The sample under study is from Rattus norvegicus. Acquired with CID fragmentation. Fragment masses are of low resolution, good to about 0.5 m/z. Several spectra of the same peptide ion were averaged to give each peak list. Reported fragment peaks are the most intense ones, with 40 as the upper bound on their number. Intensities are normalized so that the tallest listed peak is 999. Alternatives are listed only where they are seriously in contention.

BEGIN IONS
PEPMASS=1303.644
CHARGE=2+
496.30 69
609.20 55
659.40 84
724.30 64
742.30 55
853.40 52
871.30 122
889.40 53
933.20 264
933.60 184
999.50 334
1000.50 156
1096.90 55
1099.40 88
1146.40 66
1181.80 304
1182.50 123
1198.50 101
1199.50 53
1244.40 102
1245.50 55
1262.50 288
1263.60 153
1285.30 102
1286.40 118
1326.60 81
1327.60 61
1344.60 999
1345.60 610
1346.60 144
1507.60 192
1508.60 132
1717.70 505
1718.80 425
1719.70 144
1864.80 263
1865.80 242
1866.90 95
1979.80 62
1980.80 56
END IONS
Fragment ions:
- 659.40: y5
- 999.50: y8 +PQD
- 1146.40: y9 +F
- 1344.60: y11 +PT
- 1507.60: y12 +Y
- 1717.70: y14 +PL
- 1864.80: y15 +F
- 933.20: y15(2+)
- 1979.80: y16 +D
- 1096.90: y18(2+) +VL
- 1181.80: y20(2+) +GI
- 742.30: b7
- 889.40: b8 +F
- 1099.40: b10 +PL
- 1262.50: b11 +Y
- 1326.60: y11-H2O
- 496.30: b5-H2O
- 609.20: b6-H2O
- 724.30: b7-H2O
- 871.30: b8-H2O
- 1244.40: b11-H2O
- 1000.50: y8 13C
- 1263.60: b11 13C
- 1345.60: y11 13C
- 1508.60: y12 13C
- 1718.80: y14 13C
- 1865.80: y15 13C
- 1980.80: y16 13C
Shortlist:
1. EDGIVLDFPLYPTFPQDFHEVK, probability 90%
Modified residues: none
Share of listed intensity explained: 83%
Organism: Rattus norvegicus
Stretches of unproven order: E1-D2, G3-I4, V5-L6, P9-L10, P12-T13, P15-D17, F18-K22